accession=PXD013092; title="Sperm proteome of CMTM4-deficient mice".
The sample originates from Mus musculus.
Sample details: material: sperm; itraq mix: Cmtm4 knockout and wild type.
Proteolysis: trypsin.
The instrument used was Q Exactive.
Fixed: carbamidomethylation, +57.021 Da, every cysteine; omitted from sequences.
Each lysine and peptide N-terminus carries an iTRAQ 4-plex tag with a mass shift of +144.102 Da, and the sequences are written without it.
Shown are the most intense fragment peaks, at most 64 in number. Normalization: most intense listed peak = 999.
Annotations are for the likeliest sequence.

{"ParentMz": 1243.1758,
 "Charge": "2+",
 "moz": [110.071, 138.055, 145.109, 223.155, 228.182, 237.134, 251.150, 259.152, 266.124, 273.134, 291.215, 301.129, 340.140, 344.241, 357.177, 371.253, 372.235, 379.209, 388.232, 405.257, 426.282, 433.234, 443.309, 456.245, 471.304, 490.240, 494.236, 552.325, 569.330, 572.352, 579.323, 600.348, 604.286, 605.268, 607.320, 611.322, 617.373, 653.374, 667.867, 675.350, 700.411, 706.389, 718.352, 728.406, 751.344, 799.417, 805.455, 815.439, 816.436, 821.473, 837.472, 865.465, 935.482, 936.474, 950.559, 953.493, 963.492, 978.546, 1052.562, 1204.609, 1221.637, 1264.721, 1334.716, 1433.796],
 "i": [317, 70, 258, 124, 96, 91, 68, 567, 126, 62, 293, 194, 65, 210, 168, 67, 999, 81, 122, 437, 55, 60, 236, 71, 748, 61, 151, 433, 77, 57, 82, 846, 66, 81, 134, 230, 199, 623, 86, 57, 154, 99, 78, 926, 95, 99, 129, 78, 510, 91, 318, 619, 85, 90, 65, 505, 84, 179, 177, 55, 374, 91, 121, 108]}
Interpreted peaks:
  291.215 y1
  405.257 y2
  552.325 y3
  653.374 y4
  816.436 y5
  953.493 y6
  1052.562 y7
  1264.721 y9
  259.152 b1
  372.235 b2
  471.304 b3
  600.348 b4
  728.406 b5
  865.465 b6
  978.546 b7
  1221.637 b9
  611.322 b9^2+
  1334.716 b10
  667.867 b10^2+
  1433.796 b11
  388.232 y2-NH3
  799.417 y5-NH3
  935.482 y6-H2O
  936.474 y6-NH3
  1204.609 b9-NH3
  344.241 a2
  443.309 a3
  572.352 a4
  700.411 a5
  837.472 a6
  950.559 a7
  223.155 int HI-CO
  237.134 int VH
  251.150 int HI
  266.124 int QH
  273.134 int HY-CO
  301.129 int HY
  357.177 int VEQ
  379.209 int QHI
  456.245 int QDIV
  494.236 int VEQH
  110.071 imm(H)
  145.109 cleaved tag
Peptide matches: {"NLVEQHIQDIVVHYTFNK": 0.99}
Calculated mass: 2484.3369 Da; Mass error: +0.1 ppm; Intensity explained: 87%; Bond coverage: 16 of 17; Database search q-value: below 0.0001; From protein: Dolichyl-diphosphooligosaccharide--protein glycosyltransferase subunit 1 (Rpn1, Q91YQ5); Residues: 416-433; Species: Mus musculus; Measured neutral mass: 2484.337 Da; Stretches of unproven order: Q8-D9